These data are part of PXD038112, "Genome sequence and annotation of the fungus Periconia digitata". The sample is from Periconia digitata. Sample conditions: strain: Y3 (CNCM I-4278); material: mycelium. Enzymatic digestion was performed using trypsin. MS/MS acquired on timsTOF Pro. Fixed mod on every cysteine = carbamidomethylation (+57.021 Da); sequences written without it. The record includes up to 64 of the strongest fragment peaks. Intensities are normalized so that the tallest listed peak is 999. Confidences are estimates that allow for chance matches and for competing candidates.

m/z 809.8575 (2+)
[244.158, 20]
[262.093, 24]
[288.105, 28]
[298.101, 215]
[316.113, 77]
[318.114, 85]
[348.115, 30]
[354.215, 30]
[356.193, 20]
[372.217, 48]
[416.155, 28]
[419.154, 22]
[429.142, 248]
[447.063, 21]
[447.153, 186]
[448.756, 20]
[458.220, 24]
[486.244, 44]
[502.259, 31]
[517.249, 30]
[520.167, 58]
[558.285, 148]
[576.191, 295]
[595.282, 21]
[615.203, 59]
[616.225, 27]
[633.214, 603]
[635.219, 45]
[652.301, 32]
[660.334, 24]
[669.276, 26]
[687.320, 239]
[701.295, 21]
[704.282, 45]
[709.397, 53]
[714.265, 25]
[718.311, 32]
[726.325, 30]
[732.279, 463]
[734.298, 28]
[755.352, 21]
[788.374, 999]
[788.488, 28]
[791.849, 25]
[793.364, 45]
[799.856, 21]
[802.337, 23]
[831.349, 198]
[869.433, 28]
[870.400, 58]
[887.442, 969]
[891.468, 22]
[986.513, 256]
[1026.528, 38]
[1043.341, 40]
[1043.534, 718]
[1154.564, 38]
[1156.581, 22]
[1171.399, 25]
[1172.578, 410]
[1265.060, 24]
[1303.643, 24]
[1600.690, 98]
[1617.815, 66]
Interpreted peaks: 372.217: y3 +QPK, 558.285: y5 +GE, 687.320: y6 +E, 788.374: y7 +T, 887.442: y8 +V, 986.513: y9 +V, 1043.534: y10 +G, 1172.578: y11 +E, 652.301: y12++ +M, 316.113: b3 +(ac)-ADS, 447.153: b4 +M, 576.191: b5 +E, 633.214: b6 +G, 732.279: b7 +V, 831.349: b8 +V, 869.433: y8-H2O, 870.400: y8-NH3, 1154.564: y11-H2O, 298.101: b3-H2O, 429.142: b4-H2O, 615.203: b6-H2O, 714.265: b7-H2O, 419.154: a4
Best match: (ac)-ADSMEGVVTEGEQPK
How sure: confident, 99%
Alternatives: none in contention
Molecular formula: C66H107N17O28S
Calculated monoisotopic mass: 1617.7192 Da
Backbone bonds with an ion: 9 of 14
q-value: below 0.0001
Organism: Periconia digitata
Stretches of unproven order: A1-S3, G11-E12, Q13-K15